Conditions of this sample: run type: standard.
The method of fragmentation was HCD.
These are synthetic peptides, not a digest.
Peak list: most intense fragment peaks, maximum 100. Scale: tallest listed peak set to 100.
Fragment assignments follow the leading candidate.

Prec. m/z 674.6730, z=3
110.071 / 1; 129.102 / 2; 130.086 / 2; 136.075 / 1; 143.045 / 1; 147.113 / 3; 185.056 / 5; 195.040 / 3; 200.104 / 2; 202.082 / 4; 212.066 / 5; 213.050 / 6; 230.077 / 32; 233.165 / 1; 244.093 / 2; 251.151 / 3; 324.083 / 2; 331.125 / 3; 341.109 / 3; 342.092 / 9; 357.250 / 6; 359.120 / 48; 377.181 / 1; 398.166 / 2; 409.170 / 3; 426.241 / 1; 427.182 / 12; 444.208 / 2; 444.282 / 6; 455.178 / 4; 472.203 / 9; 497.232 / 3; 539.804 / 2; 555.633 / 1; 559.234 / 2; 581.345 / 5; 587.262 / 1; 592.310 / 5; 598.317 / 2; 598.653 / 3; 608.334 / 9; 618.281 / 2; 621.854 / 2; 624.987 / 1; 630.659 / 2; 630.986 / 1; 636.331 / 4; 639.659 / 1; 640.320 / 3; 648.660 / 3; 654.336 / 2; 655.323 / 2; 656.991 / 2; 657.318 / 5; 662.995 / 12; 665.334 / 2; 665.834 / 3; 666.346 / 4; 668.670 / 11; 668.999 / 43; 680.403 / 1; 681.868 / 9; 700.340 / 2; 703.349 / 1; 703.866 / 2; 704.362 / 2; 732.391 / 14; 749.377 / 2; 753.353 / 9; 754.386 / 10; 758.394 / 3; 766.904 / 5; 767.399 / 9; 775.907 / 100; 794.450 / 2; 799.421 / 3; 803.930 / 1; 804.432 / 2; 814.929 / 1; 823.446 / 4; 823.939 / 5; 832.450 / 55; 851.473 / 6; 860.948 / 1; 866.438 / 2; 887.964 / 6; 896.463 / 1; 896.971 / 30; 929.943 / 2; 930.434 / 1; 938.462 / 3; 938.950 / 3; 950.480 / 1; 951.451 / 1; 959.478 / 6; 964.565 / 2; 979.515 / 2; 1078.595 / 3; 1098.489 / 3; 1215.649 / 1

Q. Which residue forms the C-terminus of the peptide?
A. That is lysine (K).

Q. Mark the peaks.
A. y1+ = 147.113 | y3+ = 357.250 | y4+ = 444.282 | y5+ = 581.345 | y6+ = 680.403 | y7+ = 794.450 | y8+ = 851.473 | y8++ = 426.241 | y9+ = 964.565 | y10+ = 1078.595 | y10++ = 539.804 | y11+ = 1215.649 | y11++ = 608.334 | y12++ = 681.868 | y13++ = 732.391 | y14++ = 775.907 | y15++ = 832.450 | y16++ = 896.971 | y16+++ = 598.317 | y17+++ = 636.331 | b2+ = 230.077 | b3+ = 359.120 | b4+ = 472.203 | b5+ = 559.234 | b17++ = 938.462 | y1-H2O+ = 129.102 | y1-NH3+ = 130.086 | y14-H2O++ = 766.904 | y14-NH3++ = 767.399 | y15-H2O++ = 823.446 | y15-NH3++ = 823.939 | y16-H2O++ = 887.964 | b2-H2O+ = 212.066 | b2-NH3+ = 213.050 | b3-H2O+ = 341.109 | b3-NH3+ = 342.092 | b4-NH3+ = 455.178 | b17-NH3++ = 929.943 | a2+ = 202.082 | a3+ = 331.125 | a4+ = 444.208 | precursor-H2O+++ = 668.670 | precursor-NH3+++ = 668.999 | internal NE = 244.093 | imm(H) = 110.071 | y16+++ isotope = 598.653

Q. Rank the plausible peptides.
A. DNEISTFHNLGNVHSPLK
Chance of being right: 0.99